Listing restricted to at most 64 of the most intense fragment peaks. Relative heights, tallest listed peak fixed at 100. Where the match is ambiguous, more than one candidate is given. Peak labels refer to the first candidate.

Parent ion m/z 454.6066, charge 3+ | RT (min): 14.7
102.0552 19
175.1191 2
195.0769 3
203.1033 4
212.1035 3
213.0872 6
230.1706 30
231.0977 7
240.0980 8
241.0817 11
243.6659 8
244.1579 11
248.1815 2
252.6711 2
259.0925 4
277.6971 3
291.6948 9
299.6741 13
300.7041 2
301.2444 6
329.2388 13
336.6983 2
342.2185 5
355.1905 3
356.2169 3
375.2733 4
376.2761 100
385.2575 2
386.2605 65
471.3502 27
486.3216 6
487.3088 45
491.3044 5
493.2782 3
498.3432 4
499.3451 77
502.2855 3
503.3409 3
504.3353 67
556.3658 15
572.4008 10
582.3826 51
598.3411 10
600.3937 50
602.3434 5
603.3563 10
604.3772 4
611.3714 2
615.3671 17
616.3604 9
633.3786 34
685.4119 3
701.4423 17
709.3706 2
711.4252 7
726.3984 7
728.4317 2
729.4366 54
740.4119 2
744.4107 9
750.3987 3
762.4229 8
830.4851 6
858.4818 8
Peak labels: 102.0552 -> immonium E, 203.1033 -> int TE-CO, 213.0872 -> int TE-H2O, 230.1706 -> cleaved tag, 231.0977 -> int TE, 241.0817 -> int EE-H2O, 244.1579 -> y_2-NH3^2, 252.6711 -> y_2^2, 259.0925 -> int EE, 301.2444 -> a_1, 329.2388 -> b_1, 376.2761 -> y_1, 386.2605 -> b_2, 471.3502 -> a_3, 486.3216 -> y_2-H2O, 487.3088 -> y_2-NH3, 499.3451 -> b_3, 504.3353 -> y_2, 572.4008 -> a_4, 582.3826 -> b_4-H2O, 600.3937 -> b_4, 615.3671 -> y_3-H2O, 633.3786 -> y_3, 701.4423 -> a_5, 711.4252 -> b_5-H2O, 729.4366 -> b_5, 744.4107 -> y_4-H2O, 762.4229 -> y_4, 830.4851 -> a_6, 858.4818 -> b_6
Candidates, best first:
#1 [TMT6plex]-VGLTEEQK[TMT6plex] (firm)
Modified residues: a TMT 6/10/11-plex tag on the N-terminus and a TMT 6/10/11-plex tag on K8 | Formula: C54[13C]8H106N12[15N]2O19 | Share of listed intensity explained: 82% | Cleavages seen: 7 of 7 | From protein: Caltractin (P05434) | Taxon: Chlamydomonas reinhardtii

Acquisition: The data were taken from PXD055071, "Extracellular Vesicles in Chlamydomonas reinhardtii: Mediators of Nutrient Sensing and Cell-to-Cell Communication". Origin (species): Chlamydomonas reinhardtii. Sample details: material: extracellular vesicles from culture medium. The protease here was trypsin. Instrument = Orbitrap Fusion; fragmentation = HCD.